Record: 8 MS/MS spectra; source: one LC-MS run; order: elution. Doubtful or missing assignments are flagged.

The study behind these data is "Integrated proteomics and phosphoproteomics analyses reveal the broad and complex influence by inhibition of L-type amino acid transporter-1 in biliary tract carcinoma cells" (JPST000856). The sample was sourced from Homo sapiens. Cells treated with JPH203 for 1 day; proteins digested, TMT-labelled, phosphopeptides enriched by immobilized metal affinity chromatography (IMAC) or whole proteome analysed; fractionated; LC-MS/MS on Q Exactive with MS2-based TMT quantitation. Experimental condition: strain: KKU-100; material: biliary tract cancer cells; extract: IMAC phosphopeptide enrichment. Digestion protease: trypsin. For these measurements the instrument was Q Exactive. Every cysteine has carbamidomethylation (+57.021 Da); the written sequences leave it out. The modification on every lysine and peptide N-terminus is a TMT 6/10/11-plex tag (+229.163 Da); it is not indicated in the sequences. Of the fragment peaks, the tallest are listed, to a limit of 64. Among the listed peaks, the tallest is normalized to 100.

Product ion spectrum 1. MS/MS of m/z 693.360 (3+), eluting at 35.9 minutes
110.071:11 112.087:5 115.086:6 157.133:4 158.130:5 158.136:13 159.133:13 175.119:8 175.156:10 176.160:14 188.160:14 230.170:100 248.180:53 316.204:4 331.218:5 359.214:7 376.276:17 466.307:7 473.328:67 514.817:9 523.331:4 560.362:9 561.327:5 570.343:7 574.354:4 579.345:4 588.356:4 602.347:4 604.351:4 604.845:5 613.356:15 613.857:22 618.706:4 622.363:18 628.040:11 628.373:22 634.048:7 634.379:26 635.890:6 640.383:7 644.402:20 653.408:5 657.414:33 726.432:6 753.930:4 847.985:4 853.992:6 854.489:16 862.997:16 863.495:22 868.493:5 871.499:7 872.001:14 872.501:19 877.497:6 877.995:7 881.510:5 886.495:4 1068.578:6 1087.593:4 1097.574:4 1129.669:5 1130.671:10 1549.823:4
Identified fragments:
376.276 y1
473.328 y2
560.362 y3
657.414 y4
359.214 b1
602.347 b3
640.383 y4-17
726.432 y5-98
854.489 y6-98
514.817 b5-98^2
331.218 a1
574.354 a3
112.087 imm. R-17
230.170 tag ion
Peptide call: ESRKS[Phospho]QS[Phospho]PSPK (probable, 90%); alternatively ES[Phospho]RKSQS[Phospho]PSPK (unlikely, 10%)
The site of the modification is ambiguous.
Formula: C74[13C]12H149N20[15N]3O31P2 | Taxon: Homo sapiens

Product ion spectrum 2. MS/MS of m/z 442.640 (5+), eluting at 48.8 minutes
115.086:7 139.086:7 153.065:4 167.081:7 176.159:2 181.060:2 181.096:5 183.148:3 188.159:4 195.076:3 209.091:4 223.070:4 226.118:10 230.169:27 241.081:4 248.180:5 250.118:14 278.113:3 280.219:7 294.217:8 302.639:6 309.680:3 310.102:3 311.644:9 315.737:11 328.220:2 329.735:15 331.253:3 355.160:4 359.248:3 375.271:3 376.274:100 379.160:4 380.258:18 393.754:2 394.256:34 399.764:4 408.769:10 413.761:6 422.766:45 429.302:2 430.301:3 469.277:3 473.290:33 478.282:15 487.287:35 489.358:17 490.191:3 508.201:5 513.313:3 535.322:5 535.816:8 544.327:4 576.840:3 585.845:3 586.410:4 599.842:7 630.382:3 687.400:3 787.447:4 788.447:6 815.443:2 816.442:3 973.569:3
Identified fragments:
376.274 y1
489.358 y2
586.410 y3
294.217 b1^2
329.735 b2^2
394.256 b3^2
422.766 b4^2
973.569 b5
487.287 b5^2
535.816 b6^2
599.842 b7^2
359.248 y1-17
328.220 y4-98^2
413.761 b4-18^2
478.282 b5-18^2
226.118 internal PQ
355.160 internal EPQ
230.169 tag ion
Peptide call: KAEGEPQEES[Phospho]PLK (confident, 99%)
Formula: C85[13C]12H161N19[15N]3O33P | Taxon: Homo sapiens

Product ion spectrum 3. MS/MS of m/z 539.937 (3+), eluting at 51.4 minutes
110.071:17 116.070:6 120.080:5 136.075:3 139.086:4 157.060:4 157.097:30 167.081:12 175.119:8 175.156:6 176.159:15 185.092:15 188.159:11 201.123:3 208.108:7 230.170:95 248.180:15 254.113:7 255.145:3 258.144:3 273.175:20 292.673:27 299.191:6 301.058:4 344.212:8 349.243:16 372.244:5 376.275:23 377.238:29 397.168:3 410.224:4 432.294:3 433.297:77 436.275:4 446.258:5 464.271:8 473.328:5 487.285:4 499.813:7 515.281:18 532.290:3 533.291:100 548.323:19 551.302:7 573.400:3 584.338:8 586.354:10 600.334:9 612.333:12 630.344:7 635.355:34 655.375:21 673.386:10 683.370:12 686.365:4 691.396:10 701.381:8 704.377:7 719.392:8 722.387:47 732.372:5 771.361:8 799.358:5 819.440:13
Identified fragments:
376.275 y1
433.297 y2
548.323 y3
635.355 y4
722.387 y5
819.440 y6
410.224 y6^2
377.238 b1
464.271 b2
799.358 b5
704.377 y5-18
446.258 b2-18
533.291 b3-98
630.344 b4-98
701.381 b5-98
349.243 a1
436.275 a2
771.361 a5
157.097 internal PS-28
167.081 internal PS-18
185.092 internal PS
120.080 imm. F
230.170 tag ion
Peptide call: FSS[Phospho]PAPSSDGK (confident, 98%)
Formula: C62[13C]8H111N14[15N]2O25P | Taxon: Homo sapiens

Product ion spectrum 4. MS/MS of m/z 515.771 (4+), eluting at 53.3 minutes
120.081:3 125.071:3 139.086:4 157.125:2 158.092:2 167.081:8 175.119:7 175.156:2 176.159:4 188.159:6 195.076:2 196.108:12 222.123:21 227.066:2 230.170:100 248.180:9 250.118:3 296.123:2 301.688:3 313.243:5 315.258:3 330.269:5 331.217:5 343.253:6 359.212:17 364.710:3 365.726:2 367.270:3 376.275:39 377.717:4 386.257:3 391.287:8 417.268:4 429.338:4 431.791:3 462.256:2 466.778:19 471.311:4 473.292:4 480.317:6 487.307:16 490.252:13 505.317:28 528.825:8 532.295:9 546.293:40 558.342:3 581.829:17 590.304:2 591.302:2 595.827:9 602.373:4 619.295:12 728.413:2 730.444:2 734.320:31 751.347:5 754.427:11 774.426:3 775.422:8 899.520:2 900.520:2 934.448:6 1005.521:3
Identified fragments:
376.275 y1
505.317 y2
602.373 y3
301.688 y3^2
359.212 b1
490.252 b2
619.295 b3
734.320 b4
546.293 b5^2
595.827 b6^2
487.307 y2-18
331.217 a1
462.256 a2
591.302 a3
230.170 tag ion
Peptide call: EMEDKVTS[Phospho]PEK (likely, 80%); alternatively EMEDKVT[Phospho]SPEK (unlikely, 15%)
The site of the modification is ambiguous.
Taxon: Homo sapiens

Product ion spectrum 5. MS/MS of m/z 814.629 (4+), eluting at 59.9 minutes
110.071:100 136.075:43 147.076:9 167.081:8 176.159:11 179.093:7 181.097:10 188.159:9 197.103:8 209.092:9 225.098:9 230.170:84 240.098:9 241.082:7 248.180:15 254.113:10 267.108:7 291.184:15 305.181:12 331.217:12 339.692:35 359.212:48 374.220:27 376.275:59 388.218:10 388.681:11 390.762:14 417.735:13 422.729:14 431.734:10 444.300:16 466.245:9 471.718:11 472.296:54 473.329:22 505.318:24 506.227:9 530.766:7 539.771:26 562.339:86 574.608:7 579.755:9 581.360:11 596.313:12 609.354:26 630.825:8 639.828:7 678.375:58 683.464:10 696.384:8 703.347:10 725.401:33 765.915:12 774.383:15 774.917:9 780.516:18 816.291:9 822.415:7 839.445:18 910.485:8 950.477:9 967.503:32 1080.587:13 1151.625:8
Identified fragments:
376.275 y1
505.318 y2
562.339 y3
725.401 y4
839.445 y5
910.485 y6
967.503 y7
1080.587 y8
1151.625 y9
359.212 b1
472.296 b2
609.354 b3
305.181 b3^2
388.681 b4^2
822.415 y5-17
950.477 y7-17
678.375 b4-98
339.692 b4-98^2
388.218 b5-98^2
431.734 b6-98^2
471.718 b6-18^2
539.771 b8-98^2
579.755 b8-18^2
596.313 b9-98^2
639.828 b10-98^2
331.217 a1
444.300 a2
581.360 a3
197.103 internal SH-28
225.098 internal SH
267.108 internal HE
110.071 imm. H
136.075 imm. Y
230.170 tag ion
Peptide call: ELHS[Phospho]PSSELSSCSHEQALGANYGEK (confident, 98%)
Formula: C128[13C]8H214N35[15N]2O51PS | Taxon: Homo sapiens

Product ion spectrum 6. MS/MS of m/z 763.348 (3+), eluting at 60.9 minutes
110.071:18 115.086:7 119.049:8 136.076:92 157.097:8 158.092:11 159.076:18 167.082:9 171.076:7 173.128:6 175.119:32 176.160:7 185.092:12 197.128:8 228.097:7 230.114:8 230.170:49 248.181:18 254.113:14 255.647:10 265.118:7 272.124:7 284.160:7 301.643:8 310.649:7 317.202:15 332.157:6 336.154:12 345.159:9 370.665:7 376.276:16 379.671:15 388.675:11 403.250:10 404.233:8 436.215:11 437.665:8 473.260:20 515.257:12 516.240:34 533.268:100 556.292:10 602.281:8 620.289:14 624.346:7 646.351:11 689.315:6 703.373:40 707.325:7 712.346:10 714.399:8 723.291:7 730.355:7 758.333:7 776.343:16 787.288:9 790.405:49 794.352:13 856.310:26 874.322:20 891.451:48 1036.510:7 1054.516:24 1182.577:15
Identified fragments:
175.119 y1
436.215 y4
533.268 y5
646.351 y6
703.373 y7
790.405 y8
891.451 y9
1054.516 y10
1182.577 y12
317.202 b1
404.233 b2
158.092 y1-17
332.157 y3-17
515.257 y5-18
516.240 y5-17
1036.510 y10-18
473.260 b3-98
620.289 b4-98
707.325 b5-98
787.288 b5-18
794.352 b6-98
874.322 b6-18
157.097 internal PS-28
159.076 internal TG
167.082 internal PS-18
185.092 internal PS
230.114 internal TGA
254.113 internal PSS-18
265.118 internal YT
272.124 internal PSS
336.154 internal AYT
136.076 imm. Y
230.170 tag ion
Peptide call: SSS[Phospho]M[Oxidation]SSLTGAYTSGIPSSSR (probable, 90%)
Formula: C87[13C]4H152N24[15N]O39PS | Taxon: Homo sapiens

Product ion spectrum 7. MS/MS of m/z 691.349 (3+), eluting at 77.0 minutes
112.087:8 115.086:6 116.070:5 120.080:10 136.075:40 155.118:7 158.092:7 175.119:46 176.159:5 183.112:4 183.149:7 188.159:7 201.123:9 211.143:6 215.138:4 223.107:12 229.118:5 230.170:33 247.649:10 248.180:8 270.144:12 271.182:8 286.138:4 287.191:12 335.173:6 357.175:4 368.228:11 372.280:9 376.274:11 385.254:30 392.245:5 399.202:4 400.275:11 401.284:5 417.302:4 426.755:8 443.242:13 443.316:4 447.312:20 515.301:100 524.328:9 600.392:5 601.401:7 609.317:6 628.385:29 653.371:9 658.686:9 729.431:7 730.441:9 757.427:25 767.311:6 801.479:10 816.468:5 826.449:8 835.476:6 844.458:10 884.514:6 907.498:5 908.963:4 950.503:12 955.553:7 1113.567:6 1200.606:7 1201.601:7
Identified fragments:
175.119 y1
385.254 y3
271.182 y4^2
392.245 y6^2
287.191 b1
400.275 b2
515.301 b3
628.385 b4
757.427 b5
844.458 b6
158.092 y1-17
368.228 y3-17
524.328 y4-17
653.371 y5-17
426.755 y7-98^2
609.317 y10-98^2
826.449 b6-18
372.280 a2
600.392 a4
729.431 a5
816.468 a6
658.686 parent-98^3
183.149 internal PL-28
201.123 internal LD-28
211.143 internal PL
229.118 internal LD
112.087 imm. R-17
136.075 imm. Y
230.170 tag ion
Peptide call: GLDIESYDS[Phospho]LERPLR (confident, 98%)
Formula: C84[13C]4H144N22[15N]O32P | Taxon: Homo sapiens

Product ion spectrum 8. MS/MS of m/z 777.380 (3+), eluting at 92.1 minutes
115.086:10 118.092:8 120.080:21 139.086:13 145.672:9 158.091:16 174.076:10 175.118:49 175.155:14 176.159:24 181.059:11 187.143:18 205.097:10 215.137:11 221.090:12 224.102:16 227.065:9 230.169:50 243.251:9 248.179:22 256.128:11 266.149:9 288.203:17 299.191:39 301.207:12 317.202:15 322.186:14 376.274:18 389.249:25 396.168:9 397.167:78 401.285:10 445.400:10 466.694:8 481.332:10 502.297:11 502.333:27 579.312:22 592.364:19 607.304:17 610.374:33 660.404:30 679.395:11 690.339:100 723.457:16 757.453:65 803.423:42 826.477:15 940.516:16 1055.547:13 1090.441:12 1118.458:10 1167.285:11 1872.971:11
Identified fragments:
175.118 y1
288.203 y2
389.249 y3
502.333 y4
660.404 y6
757.453 y7
397.167 b1
607.304 b3
158.091 y1-17
826.477 y8-98
940.516 y9-98
1055.547 y10-98
610.374 b4-98
690.339 b4-18
723.457 b5-98
803.423 b5-18
579.312 a3
187.143 internal LT-28
215.137 internal LT
256.128 internal PGT
230.169 tag ion
Peptide call: S[Phospho]PLTILQDDNS[Phospho]PGTLTLR (confident, 99%)
Formula: C91[13C]4H163N24[15N]O38P2 | Taxon: Homo sapiens